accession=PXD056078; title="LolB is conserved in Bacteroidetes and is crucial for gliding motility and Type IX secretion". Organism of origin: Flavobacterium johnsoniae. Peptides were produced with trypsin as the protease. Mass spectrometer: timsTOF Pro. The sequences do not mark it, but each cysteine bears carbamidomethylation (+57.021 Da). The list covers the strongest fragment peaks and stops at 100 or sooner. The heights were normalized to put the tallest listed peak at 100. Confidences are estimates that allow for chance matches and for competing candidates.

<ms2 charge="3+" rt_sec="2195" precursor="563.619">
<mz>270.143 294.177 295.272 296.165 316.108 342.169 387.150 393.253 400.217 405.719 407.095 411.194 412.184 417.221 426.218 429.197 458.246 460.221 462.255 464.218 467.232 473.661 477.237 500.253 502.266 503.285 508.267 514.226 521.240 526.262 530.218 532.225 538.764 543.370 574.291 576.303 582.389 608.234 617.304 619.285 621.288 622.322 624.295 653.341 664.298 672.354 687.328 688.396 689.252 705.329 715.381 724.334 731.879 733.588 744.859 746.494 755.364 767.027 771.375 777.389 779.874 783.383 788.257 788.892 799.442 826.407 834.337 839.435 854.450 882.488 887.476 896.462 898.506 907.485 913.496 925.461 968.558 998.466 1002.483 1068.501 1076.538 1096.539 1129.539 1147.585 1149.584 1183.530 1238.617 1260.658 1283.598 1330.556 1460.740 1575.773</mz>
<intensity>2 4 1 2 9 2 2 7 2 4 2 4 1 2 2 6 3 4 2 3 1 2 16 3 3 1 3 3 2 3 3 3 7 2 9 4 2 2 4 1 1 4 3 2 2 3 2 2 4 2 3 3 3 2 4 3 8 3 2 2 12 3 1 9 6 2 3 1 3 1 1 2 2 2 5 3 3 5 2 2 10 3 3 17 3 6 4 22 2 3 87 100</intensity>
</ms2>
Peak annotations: 294.177 y2 +FK, 393.253 y3 +V, 508.267 y4 +D, 799.442 y6 +KY, 400.217 y6^2, 913.496 y7 +N, 1076.538 y8 +Y, 538.764 y8^2, 1147.585 y9 +A, 574.291 y9^2, 1260.658 y10 +I, 1460.740 y12 +AE, 1575.773 y13 +D, 429.197 b4, 653.341 y5-H2O, 896.462 y7-NH3, 622.322 y10-NH3^2, 779.874 y13-NH3^2, 411.194 b4-H2O
Candidate: IDAEIAYNKYDVFK, probability 99%
Elemental formula: C79H117N17O24 | Calculated monoisotopic mass: 1687.8457 Da | Matched intensity: 59% | Bonds covered: 10 of 13 | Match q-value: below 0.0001